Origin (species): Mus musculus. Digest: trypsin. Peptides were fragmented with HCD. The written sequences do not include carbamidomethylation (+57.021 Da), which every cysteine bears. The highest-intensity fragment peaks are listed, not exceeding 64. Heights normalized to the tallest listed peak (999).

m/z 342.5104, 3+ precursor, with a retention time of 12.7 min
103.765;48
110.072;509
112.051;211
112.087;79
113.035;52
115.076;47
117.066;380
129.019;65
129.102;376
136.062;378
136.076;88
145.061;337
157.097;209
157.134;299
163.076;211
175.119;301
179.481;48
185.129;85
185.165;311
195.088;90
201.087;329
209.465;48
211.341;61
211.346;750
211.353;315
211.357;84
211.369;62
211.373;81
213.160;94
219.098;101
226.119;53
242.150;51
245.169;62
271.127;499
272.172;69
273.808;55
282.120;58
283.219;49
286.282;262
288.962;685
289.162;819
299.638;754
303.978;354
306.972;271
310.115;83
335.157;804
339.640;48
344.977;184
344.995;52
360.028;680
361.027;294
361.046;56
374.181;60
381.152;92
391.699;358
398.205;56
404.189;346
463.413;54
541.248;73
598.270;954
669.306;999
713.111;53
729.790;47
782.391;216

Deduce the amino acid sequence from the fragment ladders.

Neutral precursor mass: 1024.509 Da, from m/z 342.5104 at charge 3+.

y series, C-terminal residue first, counted from water plus a proton (19.018):
y1 175.119: +156.101 = R
y2 289.162: +114.043 = N
y3 404.189: +115.027 = D
y4 541.248: +137.059 = H
y5 598.270: +57.022 = G
y6 669.306: +71.036 = A
y7 782.391: +113.085 = L/I
Taking the last y ion from MH+ leaves 243.13 = a gap, perhaps D + K, or R + S

Putting the steps together: <243.13>LAGHDNR. This is not a full sequence. Each L may be isoleucine.

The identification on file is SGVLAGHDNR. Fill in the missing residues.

SGV accounts for the 243.13 gap (calc. 243.122).
Peptide mass: 1024.505 Da (calculated).

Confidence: 99%
Matched peaks:
- y1 +R, 175.119
- y2 +N, 289.162
- y3 +D, 404.189
- y4 +H, 541.248
- y4^2, 271.127
- y5 +G, 598.270
- y5^2, 299.638
- y6 +A, 669.306
- y6^2, 335.157
- y7 +L, 782.391
- y7^2, 391.699
- b2 +SG, 145.061
- b3-18, 226.119
- a2, 117.066
- int(GV-28), 129.102
- int(GV), 157.097
- int(LA-28), 157.134
- int(LA), 185.129
- int(VL-28), 185.165
- int(GH), 195.088
- int(VL), 213.160
- int(LAG), 242.150
- int(GHD), 310.115
- int(AGHD), 381.152
- Imm-H, 110.072
- Imm-R-17, 112.087